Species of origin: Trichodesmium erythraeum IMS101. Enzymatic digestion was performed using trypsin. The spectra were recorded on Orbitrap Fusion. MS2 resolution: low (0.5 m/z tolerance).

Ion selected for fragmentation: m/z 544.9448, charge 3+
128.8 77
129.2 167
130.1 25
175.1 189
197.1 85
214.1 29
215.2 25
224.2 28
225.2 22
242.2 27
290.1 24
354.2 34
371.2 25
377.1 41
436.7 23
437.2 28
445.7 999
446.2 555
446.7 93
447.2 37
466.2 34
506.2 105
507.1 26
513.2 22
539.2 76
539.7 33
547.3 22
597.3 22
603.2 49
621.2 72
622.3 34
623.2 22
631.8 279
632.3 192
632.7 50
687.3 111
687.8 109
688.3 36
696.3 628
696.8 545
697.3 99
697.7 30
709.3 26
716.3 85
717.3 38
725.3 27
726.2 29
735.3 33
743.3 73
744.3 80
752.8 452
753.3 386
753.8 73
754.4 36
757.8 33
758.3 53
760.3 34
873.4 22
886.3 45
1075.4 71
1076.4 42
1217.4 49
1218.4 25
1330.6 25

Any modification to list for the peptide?
No, none.

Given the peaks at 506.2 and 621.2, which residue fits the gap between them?
They sit 115.0 apart, and that matches aspartate (D) (residue mass 115.0).

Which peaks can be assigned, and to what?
[(175.1, "y(1)"), (214.1, "a(2)"), (224.2, "b(2)-H2O"), (242.2, "b(2)"), (290.1, "y(2)"), (354.2, "b(3)-NH3"), (371.2, "b(3)"), (377.1, "y(3)"), (445.7, "y(7)(2+)"), (506.2, "y(4)"), (507.1, "y(4) iso1"), (621.2, "y(5)"), (622.3, "y(5) iso1"), (631.8, "y(11)(2+)"), (687.3, "y(12)-H2O(2+)"), (696.3, "y(12)(2+)"), (725.3, "b(7)-H2O"), (743.3, "b(7)"), (744.3, "y(13)-NH3(2+) or y(13)-H2O(2+)"), (752.8, "y(13)(2+)"), (760.3, "y(6)-NH3")]

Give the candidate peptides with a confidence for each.
KIEGISDIRDESDR [99%]

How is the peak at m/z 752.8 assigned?
The peak at m/z 752.8 belongs to y(13)(2+), i.e. the last 13 residues (IEGISDIRDESDR), charge 2+.